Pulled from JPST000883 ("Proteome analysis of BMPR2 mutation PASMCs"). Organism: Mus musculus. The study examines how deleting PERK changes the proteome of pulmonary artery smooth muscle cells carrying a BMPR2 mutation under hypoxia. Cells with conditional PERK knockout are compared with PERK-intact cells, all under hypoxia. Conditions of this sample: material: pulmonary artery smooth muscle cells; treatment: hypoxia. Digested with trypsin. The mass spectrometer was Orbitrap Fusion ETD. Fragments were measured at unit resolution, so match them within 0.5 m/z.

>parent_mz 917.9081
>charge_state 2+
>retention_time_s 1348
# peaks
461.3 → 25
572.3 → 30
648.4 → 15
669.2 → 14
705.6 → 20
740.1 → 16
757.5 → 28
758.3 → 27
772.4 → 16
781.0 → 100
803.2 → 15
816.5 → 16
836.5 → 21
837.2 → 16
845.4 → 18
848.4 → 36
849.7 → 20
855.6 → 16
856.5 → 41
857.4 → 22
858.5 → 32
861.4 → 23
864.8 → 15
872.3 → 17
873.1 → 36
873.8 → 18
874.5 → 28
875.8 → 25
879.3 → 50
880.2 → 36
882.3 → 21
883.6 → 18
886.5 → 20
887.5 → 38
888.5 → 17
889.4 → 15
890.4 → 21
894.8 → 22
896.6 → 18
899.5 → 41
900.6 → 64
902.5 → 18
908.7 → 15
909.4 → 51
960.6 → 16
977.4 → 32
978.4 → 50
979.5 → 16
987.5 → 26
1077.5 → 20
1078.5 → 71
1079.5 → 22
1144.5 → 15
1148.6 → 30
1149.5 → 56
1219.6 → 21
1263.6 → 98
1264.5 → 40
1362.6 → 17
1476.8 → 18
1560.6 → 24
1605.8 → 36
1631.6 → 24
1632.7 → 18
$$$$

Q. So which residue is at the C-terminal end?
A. K = lysine.

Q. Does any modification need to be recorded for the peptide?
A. Yes. Present: carbamidomethylation on C2 and carbamidomethylation on C9.

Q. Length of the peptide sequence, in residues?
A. Length: 17 residues.

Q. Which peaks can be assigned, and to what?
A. 648.4: y6, 978.4: y9 +C(cam)AV, 1077.5: y10 +V, 1148.6: y11 +A, 1219.6: y12 +A, 1560.6: y15 +PED, 781.0: y15²⁺, 669.2: b6-H2O, 740.1: b7-H2O, 979.5: y9+i

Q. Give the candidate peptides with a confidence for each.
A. NC(cam)PEDAAVC(cam)AVDKNGSK (confidence 99%)

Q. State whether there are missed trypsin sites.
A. n = 1; after K13.

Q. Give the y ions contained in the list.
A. y6, y9, y10, y11, y12 and y15.